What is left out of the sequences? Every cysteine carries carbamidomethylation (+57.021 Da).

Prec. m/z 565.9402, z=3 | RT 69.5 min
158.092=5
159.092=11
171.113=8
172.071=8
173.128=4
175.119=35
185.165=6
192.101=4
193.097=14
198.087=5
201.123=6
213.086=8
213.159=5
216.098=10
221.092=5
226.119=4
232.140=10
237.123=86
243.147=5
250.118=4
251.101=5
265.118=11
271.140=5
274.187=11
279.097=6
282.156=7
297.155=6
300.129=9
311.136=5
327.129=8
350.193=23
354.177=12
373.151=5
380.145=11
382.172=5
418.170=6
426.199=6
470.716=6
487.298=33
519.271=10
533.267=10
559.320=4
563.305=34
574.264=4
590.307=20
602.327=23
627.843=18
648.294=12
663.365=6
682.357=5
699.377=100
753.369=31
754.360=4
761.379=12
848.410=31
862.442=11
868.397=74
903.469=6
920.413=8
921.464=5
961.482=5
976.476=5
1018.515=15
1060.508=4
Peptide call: GANGVGYTNYPDNVVR - 99%
PTMs: none
Cleavages seen: 8 of 15
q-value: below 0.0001
Source protein: Pyruvate carboxylase (pyc, Q5LU87)
Residues whose order the peaks leave open: G1-G4, V5-T8, N13-V14
Marked peaks:
y6 699.377
y1 175.119
y4 487.298
y5 602.327
y6^2 350.193
y7 862.442
y2 274.187
b4 300.129
PDN internal 327.129
PDNV internal 426.199
NGV internal 271.140
y1-17 158.092
y8 976.476
b5-17 382.172
y6-17 682.357
y9-17 1060.508
Probably mixed in: IGISLDEQTR, 2+, precursor 566.30. Ions: b2 171.113, y4 533.267, y5 648.294, y6 761.379, y7 848.410, y9 1018.515

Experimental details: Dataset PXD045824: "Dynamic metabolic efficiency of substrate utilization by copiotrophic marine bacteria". The study's record names Alteromonas macleodii and Ruegeria pomeroyi DSS-3. The sample: strain: DSS-3; material: cells; medium: acetate. Digestion was done with trypsin. Instrument = Orbitrap Fusion.